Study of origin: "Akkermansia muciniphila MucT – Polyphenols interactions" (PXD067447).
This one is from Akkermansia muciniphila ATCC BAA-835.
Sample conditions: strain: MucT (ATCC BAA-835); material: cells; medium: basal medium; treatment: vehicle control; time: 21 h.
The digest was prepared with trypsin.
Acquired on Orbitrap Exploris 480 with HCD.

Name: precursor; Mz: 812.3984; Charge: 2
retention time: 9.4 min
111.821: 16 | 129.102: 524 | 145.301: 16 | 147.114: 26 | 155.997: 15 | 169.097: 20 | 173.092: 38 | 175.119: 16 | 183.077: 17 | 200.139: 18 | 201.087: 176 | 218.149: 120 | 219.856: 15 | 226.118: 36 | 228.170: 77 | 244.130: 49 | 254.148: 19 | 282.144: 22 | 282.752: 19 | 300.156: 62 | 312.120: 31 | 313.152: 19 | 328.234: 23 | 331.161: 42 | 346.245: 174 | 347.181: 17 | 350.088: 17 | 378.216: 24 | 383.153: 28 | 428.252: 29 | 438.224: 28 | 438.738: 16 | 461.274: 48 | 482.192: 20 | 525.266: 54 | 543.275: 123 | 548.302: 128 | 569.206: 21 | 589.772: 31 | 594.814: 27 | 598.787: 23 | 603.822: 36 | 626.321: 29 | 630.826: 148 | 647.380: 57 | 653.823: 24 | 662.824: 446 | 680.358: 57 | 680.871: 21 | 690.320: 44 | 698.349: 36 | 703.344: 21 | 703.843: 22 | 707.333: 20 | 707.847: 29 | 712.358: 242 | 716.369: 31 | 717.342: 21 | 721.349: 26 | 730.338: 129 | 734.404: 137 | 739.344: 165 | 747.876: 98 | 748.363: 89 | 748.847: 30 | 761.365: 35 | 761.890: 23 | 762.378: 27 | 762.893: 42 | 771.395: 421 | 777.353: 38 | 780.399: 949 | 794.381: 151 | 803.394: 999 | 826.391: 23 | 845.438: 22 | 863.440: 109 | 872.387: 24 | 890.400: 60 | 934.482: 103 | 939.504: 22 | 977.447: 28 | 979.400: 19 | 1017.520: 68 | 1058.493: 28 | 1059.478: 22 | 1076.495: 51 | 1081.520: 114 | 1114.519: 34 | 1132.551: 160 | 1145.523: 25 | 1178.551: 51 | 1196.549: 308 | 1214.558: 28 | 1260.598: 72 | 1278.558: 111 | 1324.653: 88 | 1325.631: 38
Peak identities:
  129.10 y1-H2O
  147.11 y1
  173.09 a2
  183.08 b2-H2O
  200.14 y2-H2O
  201.09 b2
  218.15 y2
  228.17 int VK
  244.13 int KD
  282.14 b3-H2O
  300.16 b3
  313.15 int SDK-H2O
  328.23 y3-H2O
  331.16 int SDK
  346.25 y3
  428.25 b4
  461.27 y4
  525.27 b5-H2O
  543.28 b5
  548.30 y5
  589.77 y11-H2O 2+
  598.79 y11 2+
  630.83 y12-CH4SO 2+
  647.38 y6
  653.82 y12-H2O 2+
  662.82 y12 2+
  680.36 y13-CH4SO 2+
  690.32 b6
  703.34 y13-H2O 2+
  703.84 y13-NH3 2+
  712.36 y13 2+
  730.34 b14-H2O 2+
  734.40 y7
  739.34 b14 2+
  747.88 y14 2+
  761.37 b7
  780.40 prec-CH4SO 2+
  803.39 prec-H2O 2+
  826.39 b8-CH4SO
  845.44 y8-H2O
  863.44 y8
  872.39 b8-H2O
  890.40 b8
  934.48 y9
  1017.52 y10-CH4SO
  1058.49 b10-H2O
  1059.48 b10-NH3
  1076.50 b10
  1081.52 y10
  1132.55 y11-CH4SO
  1145.52 b11-H2O
  1178.55 y11-H2O
  1196.55 y11
  1214.56 b12-CH4SO
  1278.56 b12
  1324.65 y12
Plausible peptides:
1. EAVKDM(ox)AESVSDKAK (firm, 99%)
Modifications: oxidation on M6
Chemical formula: C66H114N18O27S
Monoisotopic mass: 1622.7822 Da
Precursor error: +0.1 ppm
Intensity explained: 80%
Cleavages seen: 14 of 14
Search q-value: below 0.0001
Protein: Uncharacterized protein (Amuc_0883, B2UQI1)
Position in protein: 39-53
Organism: Akkermansia muciniphila